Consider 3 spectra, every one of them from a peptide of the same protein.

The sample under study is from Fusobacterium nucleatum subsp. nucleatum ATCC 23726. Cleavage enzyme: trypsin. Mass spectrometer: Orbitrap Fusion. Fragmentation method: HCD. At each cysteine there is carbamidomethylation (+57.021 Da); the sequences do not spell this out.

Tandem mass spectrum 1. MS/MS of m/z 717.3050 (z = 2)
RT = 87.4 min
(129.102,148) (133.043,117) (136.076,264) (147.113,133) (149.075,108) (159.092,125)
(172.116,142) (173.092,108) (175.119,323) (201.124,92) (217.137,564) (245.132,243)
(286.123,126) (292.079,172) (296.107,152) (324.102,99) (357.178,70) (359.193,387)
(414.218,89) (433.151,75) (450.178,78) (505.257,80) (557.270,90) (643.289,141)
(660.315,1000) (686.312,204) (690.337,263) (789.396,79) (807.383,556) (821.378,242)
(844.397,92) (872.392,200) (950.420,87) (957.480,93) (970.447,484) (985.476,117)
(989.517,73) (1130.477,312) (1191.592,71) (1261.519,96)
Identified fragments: 175.119 y1, 450.178 y3, 660.315 y5, 807.383 y6, 970.447 y7, 1130.477 y8, 1261.519 y9, 173.092 b2, 433.151 y3-NH3, 643.289 y5-NH3, 286.123 b3-H2O, 292.079 internal MC, 296.107 internal CY-CO, 324.102 internal CY, 133.043 imm(C(cam)), 136.076 imm(Y)
Best candidate: ATMCYFPLCDR
Certainty: 99%
Apparently also in the isolation window: LGRDDEWLNTEMGQCLGR, charge 3, m/z 717.33; its peaks: 505.257 y4, 557.270 b5, 686.312 b6, 690.337 y6, 821.378 y7, 872.392 b7, 950.420 y8, 985.476 b8

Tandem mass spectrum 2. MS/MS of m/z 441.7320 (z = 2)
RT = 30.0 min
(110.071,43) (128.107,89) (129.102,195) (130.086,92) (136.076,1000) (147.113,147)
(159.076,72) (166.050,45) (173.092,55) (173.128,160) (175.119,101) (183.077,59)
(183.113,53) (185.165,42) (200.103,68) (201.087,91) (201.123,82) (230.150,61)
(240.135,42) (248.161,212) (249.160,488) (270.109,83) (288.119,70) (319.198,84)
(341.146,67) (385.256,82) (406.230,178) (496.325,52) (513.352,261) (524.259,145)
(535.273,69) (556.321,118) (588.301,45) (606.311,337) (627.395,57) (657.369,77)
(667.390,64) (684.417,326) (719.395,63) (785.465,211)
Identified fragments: 147.113 y1, 248.161 y2, 319.198 y3, 406.230 y4, 535.273 y5, 606.311 y6, 719.395 y7, 129.102 y1-H2O, 130.086 y1-NH3, 230.150 y2-H2O, 588.301 y6-H2O, 249.160 a2, 159.076 internal SA, 173.092 internal AT, 183.077 internal AE-H2O, 201.087 internal AE, 270.109 internal AES-H2O, 288.119 internal AES, 136.076 imm(Y)
Best candidate: YIAESATK
Certainty: 99%

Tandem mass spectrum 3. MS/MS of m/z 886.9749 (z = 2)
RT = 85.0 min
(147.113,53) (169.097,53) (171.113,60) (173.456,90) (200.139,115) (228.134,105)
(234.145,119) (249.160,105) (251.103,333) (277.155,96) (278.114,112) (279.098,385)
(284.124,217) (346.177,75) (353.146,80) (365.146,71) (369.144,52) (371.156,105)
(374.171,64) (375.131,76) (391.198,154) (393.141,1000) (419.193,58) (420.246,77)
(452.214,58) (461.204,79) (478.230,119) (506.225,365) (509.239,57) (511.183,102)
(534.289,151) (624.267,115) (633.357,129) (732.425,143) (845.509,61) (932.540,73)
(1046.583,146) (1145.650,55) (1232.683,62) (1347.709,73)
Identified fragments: 147.113 y1, 234.145 y2, 420.246 y4, 534.289 y5, 633.357 y6, 732.425 y7, 845.509 y8, 932.540 y9, 1046.583 y10, 1145.650 y11, 1232.683 y12, 1347.709 y13, 171.113 b2, 284.124 internal PAD, 371.156 internal SPAD
Best candidate: IGSPADSVNSIVVNSVSK
Certainty: 99%

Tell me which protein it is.
Peptidase S8/S53 domain-containing protein (HMPREF0397_1983, D5RFJ8).

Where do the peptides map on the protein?
IGSPADSVNSIVVNSVSK (416-433), ATMCYFPLCDR (581-591), YIAESATK (653-660).

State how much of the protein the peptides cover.
covered=37; length=744 residues; coverage=5%